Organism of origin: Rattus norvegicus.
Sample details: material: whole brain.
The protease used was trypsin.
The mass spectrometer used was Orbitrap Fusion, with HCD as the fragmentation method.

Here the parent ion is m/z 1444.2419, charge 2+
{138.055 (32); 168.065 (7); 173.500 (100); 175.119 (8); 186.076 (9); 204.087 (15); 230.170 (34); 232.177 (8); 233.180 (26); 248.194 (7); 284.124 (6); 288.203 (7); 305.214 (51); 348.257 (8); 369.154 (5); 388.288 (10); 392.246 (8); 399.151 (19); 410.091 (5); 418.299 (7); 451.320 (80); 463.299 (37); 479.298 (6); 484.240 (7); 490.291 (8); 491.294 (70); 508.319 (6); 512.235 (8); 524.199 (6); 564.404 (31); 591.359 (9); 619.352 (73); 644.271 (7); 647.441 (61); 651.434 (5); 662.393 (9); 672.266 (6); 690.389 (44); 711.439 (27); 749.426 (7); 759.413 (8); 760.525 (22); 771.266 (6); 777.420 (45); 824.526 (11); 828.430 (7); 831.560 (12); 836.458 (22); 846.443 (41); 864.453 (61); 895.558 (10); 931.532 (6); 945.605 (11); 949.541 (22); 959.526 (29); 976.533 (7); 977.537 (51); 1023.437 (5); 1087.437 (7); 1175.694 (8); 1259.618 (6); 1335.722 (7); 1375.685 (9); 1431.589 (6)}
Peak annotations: 451.320 = y(1), 564.404 = y(2), 711.439 = y(3), 824.526 = y(4), 895.558 = y(5), 491.294 = b(1), 619.352 = b(2), 690.389 = b(3), 777.420 = b(4), 864.453 = b(5), 977.537 = b(6), 1375.685 = b(10), 647.441 = y(3)-CH4SO, 760.525 = y(4)-CH4SO, 831.560 = y(5)-CH4SO, 945.605 = y(6)-CH4SO, 1175.694 = y(8)-CH4SO, 1335.722 = y(9)-CH4SO, 759.413 = b(4)-H2O, 846.443 = b(5)-H2O, 959.526 = b(6)-H2O, 463.299 = a(1), 591.359 = a(2), 662.393 = a(3), 749.426 = a(4), 836.458 = a(5), 949.541 = a(6), 284.124 = PAD internal, 399.151 = PADD internal, 512.235 = PADDL internal, 672.266 = PADDLC(cam) internal, 305.214 = whole tag
First choice: (tmtpro)-WQASSLPADDLC(cam)TENAIM(ox)LK(tmtpro) (near certain, 99%)
Elemental formula: C113[13C]14H205N27[15N]4O40S2; Calculated mass: 2886.4753 Da; Backbone bonds with an ion: 12 of 19; Stretches of unproven order: P7-D10, L11-N15